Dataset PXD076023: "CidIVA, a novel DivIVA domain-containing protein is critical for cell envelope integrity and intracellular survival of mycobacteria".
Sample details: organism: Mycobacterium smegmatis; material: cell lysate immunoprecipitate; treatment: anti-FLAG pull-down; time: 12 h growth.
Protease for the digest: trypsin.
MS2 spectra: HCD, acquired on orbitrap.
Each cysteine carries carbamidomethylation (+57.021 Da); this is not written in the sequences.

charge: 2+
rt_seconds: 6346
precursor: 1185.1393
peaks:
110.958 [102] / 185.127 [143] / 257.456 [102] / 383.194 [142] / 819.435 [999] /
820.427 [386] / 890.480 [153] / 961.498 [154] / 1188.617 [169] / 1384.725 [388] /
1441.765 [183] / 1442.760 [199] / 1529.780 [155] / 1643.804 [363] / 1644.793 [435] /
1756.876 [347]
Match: ALLDTVIDSGPVNLAAPGELTFR
ID confidence: 0.90
Elemental formula: C106H173N27O34; Monoisotopic mass: 2368.2638 Da; Precursor neutral mass: 2368.264 Da; Stretches of unproven order: A1-L2, L3-V6, D8-S9, P11-V12, N13-L14, P17-R23
Interpreted peaks:
  185.13 b2
  819.44 y7
  890.48 y8
  961.50 y9
  1188.62 y11
  1384.73 y13
  1441.77 y14
  1442.76 y14 iso1
  1643.80 y16
  1644.79 y16 iso1
  1756.88 y17